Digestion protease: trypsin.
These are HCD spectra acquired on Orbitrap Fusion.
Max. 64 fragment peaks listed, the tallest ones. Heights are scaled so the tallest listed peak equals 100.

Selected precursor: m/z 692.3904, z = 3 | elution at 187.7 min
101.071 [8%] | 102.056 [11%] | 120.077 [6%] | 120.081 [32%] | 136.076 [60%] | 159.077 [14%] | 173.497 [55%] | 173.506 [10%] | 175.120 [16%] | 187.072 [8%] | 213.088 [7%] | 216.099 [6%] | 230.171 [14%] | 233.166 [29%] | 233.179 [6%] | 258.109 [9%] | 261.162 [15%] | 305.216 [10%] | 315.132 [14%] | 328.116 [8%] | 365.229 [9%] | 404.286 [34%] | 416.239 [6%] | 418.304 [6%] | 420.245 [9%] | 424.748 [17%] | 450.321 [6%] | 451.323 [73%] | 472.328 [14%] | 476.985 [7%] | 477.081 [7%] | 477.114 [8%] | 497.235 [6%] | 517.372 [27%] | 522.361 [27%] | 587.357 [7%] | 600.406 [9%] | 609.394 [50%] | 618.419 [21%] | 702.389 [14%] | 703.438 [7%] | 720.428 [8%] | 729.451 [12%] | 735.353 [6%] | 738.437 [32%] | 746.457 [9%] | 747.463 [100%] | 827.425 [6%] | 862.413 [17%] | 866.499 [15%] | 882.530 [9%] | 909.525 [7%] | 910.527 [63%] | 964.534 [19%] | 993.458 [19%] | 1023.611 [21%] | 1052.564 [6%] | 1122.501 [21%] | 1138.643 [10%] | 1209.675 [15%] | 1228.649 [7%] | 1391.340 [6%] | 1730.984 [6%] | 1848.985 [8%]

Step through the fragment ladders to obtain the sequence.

The uncharged mass of the precursor at m/z 692.3904 (3+) is 2074.149 Da.

y series read C-terminus first; origin at water plus a proton (19.018):
y1 451.323: +432.305 = K(+304.21)
y2 522.361: +71.038 = A
y3 609.394: +87.033 = S
y4 738.437: +129.043 = E
y5 866.499: +128.062 = Q
y? 1052.564: +186.065 = a gap, perhaps W, or A + D, or E + G
Difference between MH+ and the last y ion: 1022.59 = a gap of unknown composition

b ions read from the N-terminal end; the starting point is a proton (1.007):
b1 404.286: +403.279 = V with the terminal +304.21
b2 517.372: +113.086 = L/I
b3 618.419: +101.047 = T
b4 747.463: +129.044 = E
b5 910.527: +163.064 = Y
b6 1023.611: +113.084 = L/I
b7 1138.643: +115.032 = a gap consistent with D
b8 1209.675: +71.032 = A

Reading, N- to C-terminus: [TMTpro]-VLTEYL[gap 115.032]AQESAK[TMTpro] (unresolved stretches are given as masses). I and L are not distinguished.

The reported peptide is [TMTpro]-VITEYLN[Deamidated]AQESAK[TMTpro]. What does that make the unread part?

- N[Deamidated]: calculated 115.027, observed 115.032
Whole peptide: calculated 2074.144 Da, measured 2074.149.

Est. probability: 0.99
What each peak is:
- imm Q, 101.071
- imm E, 102.056
- imm Y, 136.076
- internal SA, 159.077
- internal N[Deamidated]A, 187.072
- internal QE, 258.109
- intact tag, 305.216
- internal N[Deamidated]AQ, 315.132
- b1, 404.286
- y5-H2O++, 424.748
- y1, 451.323
- b2, 517.372
- y2, 522.361
- b3-H2O, 600.406
- y3, 609.394
- b3, 618.419
- y4-H2O, 720.428
- b4-H2O, 729.451
- y4, 738.437
- b4, 747.463
- y5, 866.499
- a5, 882.530
- b5, 910.527
- b6, 1023.611
- y7, 1052.564
- b7, 1138.643
- b8, 1209.675